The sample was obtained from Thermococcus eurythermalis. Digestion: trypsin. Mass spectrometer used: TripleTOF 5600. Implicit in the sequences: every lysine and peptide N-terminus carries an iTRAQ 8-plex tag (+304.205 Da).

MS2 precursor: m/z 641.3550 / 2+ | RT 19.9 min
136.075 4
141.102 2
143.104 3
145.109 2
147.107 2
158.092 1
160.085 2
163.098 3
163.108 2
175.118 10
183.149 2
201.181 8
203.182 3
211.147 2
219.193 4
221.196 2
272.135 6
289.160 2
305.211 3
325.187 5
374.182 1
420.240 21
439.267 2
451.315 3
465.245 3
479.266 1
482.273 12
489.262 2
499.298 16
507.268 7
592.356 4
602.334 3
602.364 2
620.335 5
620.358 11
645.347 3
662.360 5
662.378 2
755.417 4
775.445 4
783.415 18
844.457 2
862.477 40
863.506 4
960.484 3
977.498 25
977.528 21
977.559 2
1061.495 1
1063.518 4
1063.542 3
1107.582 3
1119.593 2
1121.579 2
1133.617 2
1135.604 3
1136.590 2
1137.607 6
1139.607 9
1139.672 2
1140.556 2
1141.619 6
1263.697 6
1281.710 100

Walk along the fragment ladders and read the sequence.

The precursor m/z of 641.3550 at charge 2+ translates to a neutral mass of 1280.695 Da.

y ladder from the C-terminus, baseline water + proton = 19.018:
y1 175.118: +156.100 = R
y2 289.160: +114.042 = N
y4 499.298: +210.138 = a gap, perhaps L/I + P
y5 662.360: +163.062 = Y
y6 775.445: +113.085 = L/I
y7 862.477: +87.032 = S
Final y -> MH+: 419.23 = D with the terminal +304.21

We read the b series from the N-terminus, starting from a proton (1.007):
b1 420.240: +419.233 = D with the terminal +304.21
b2 507.268: +87.028 = S
b3 620.358: +113.090 = L/I
b4 783.415: +163.057 = Y
b ion 1107.582: +324.167 = a gap of unknown composition
Last b -> MH+ - H2O (whole peptide): 156.11 = R

That gives DSLY<gap 210.138>NR; these steps do not settle the rest. Each L may be isoleucine.

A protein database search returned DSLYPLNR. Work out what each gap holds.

PL weighs 210.137, for the gap of 210.138.
Whole peptide: calculated 1280.703 Da, measured 1280.695.

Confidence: firm
Peak annotations: 175.118 -> y1, 289.160 -> y2, 499.298 -> y4, 662.360 -> y5, 775.445 -> y6, 862.477 -> y7, 420.240 -> b1, 507.268 -> b2, 620.358 -> b3, 783.415 -> b4, 1107.582 -> b7, 158.092 -> y1-NH3, 272.135 -> y2-NH3, 482.273 -> y4-NH3, 844.457 -> y7-H2O, 489.262 -> b2-H2O, 602.334 -> b3-H2O, 592.356 -> a3, 755.417 -> a4, 1281.710 -> prec, 325.187 -> PLN internal, 136.075 -> immonium Y, 305.211 -> whole tag